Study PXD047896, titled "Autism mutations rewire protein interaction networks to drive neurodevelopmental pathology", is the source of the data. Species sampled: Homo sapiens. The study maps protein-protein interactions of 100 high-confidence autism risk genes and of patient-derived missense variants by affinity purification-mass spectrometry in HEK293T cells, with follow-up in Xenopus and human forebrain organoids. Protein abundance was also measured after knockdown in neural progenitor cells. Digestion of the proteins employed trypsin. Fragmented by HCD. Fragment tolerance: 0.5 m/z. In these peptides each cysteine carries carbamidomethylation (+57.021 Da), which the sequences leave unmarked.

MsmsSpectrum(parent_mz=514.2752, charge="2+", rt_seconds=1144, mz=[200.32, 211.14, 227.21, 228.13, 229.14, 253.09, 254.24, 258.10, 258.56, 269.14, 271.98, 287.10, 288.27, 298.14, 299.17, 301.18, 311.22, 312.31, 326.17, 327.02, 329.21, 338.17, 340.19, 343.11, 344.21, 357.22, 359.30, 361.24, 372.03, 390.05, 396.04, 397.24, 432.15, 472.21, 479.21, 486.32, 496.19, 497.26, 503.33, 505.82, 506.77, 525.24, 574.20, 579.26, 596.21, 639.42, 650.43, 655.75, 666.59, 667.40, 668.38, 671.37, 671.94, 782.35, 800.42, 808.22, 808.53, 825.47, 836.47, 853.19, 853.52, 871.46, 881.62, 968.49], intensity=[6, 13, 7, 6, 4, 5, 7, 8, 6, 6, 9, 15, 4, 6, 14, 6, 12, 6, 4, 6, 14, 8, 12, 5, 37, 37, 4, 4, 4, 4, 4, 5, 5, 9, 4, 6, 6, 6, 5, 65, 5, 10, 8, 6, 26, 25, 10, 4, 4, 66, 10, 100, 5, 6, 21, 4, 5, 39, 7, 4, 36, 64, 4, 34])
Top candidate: RAEPAAAWR
Posterior probability: 99%
Explained intensity: 59% | Cleavages seen: 8 of 8 | Protein: Protein FAM53B (FAM53B, Q14153) | Residues: 390-398 | Protein's organism: Homo sapiens
Interpreted peaks: y2 (361.24); y3 (432.15); y4 (503.33); y5 (574.20); y6 (671.37); y7 (800.42); y8 (871.46); b3 (357.22); b5 (525.24); b6 (596.21); b7 (667.40); b8 (853.52); y2-H2O (343.11); y2-NH3 (344.21); y4-NH3 (486.32); y7-H2O (782.35); b2-NH3 (211.14); b3-NH3 (340.19); b6-NH3 (579.26); b7-NH3 (650.43); b8-NH3 (836.47); a3 (329.21); a7 (639.42); b7 M+1 (668.38)